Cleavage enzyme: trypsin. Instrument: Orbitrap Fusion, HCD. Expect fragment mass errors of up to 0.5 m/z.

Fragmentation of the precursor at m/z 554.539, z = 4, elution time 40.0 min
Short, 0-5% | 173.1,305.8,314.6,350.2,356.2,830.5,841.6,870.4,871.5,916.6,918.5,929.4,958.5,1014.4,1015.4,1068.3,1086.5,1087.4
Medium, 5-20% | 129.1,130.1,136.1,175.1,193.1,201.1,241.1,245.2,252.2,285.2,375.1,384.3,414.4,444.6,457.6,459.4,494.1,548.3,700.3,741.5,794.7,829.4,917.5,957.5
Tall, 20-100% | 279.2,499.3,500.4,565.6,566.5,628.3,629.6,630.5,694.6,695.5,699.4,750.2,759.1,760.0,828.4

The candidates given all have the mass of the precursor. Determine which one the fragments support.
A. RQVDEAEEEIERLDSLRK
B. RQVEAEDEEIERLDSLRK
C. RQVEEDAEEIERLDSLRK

Option A, RQVDEAEEEIERLDSLRK. Totals of matched b and y ions: 19 for A, 12 for B and 12 for C.

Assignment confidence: very high, 99%
Assignments:
129.1	a1 or y1-H2O
252.2	y4++
285.2	b2
314.6	b5++
350.2	b6++
356.2	a3
384.3	b3
444.6	y7++
499.3	b4
565.6	y9++
628.3	b5
629.6	y10++
694.6	y11++
699.4	b6
700.3	b6 iso1
750.2	y12-H2O++
759.1	y12++
794.7	y13++
828.4	b7
829.4	b7 iso1
916.6	y15++
929.4	a8
957.5	b8
958.5	b8 iso1
1086.5	b9
1087.4	b9 iso1